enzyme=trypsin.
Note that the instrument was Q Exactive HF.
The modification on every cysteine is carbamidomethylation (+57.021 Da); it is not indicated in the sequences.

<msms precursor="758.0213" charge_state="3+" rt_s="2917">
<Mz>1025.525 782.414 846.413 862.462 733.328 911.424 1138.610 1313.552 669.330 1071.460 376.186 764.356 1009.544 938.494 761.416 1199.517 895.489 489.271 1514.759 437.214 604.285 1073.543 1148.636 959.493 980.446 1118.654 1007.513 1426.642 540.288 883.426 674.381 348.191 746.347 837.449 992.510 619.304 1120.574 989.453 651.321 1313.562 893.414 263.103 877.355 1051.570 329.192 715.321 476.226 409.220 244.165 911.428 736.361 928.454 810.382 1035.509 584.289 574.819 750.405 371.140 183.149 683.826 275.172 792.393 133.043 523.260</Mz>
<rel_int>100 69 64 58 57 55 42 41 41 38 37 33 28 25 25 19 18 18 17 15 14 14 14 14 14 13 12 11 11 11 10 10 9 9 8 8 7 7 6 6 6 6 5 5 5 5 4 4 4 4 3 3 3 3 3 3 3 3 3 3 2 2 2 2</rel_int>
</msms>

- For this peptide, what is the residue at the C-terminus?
  That is arginine (R).

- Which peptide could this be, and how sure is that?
  DALHPTEFCQNLLEQM[Oxidation]GPR
Reliability: confident

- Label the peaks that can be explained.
  329.192 y3
476.226 y4
604.285 y5
733.328 y6
846.413 y7
959.493 y8
1073.543 y9
437.214 b4
764.356 b7
911.424 b8
1071.460 b9
1199.517 b10
1313.562 b11
1426.642 b12
540.288 y5-CH4SO
669.330 y6-CH4SO
715.321 y6-H2O
782.414 y7-CH4SO
1009.544 y9-CH4SO
746.347 b7-H2O
893.414 b8-H2O
409.220 a4
736.361 a7
883.426 a8
133.043 C(cam) immonium

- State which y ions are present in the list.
  y3, y4, y5, y6, y7, y8 and y9.

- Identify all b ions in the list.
  b4, b7, b8, b9, b10, b11 and b12.

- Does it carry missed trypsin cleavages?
  The peptide contains none.

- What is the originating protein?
  ADP,ATP carrier protein (CHLRE_08g358526v5, A8JID6), residues 182 to 200.